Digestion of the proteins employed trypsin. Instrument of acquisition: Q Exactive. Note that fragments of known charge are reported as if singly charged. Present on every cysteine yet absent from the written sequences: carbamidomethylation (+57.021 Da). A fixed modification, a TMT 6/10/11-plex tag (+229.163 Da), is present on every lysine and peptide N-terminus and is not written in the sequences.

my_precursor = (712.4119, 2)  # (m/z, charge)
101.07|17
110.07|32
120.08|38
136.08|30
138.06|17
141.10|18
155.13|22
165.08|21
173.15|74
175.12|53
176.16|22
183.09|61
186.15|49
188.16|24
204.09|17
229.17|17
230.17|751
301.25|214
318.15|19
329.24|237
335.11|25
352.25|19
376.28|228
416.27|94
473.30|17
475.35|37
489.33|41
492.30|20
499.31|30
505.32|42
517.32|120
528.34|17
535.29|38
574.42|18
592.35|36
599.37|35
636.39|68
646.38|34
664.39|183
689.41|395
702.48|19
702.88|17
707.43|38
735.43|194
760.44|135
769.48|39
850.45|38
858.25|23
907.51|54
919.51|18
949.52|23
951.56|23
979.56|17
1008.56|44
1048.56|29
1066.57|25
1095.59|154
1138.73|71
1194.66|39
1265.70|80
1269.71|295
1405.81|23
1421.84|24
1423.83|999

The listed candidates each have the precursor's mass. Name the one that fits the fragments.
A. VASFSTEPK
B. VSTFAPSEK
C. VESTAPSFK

B fits best. How many b and y ions match? 4 for A, 15 for B and 5 for C.

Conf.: 0.99
Peak identities: 1423.83: precursor; 230.17: whole tag; 689.41: y4; 329.24: b1; 376.28: y1; 301.25: a1; 735.43: b5; 664.39: b4; 1095.59: y8; 760.44: y5; 517.32: b3; 416.27: b2; 636.39: a4; 907.51: y6; 1008.56: y7; 505.32: y2; 489.33: a3; 120.08: imm. F; 707.43: a5; 592.35: y3; 646.38: b4-H2O; 499.31: b3-H2O; 1048.56: b8; 919.51: b7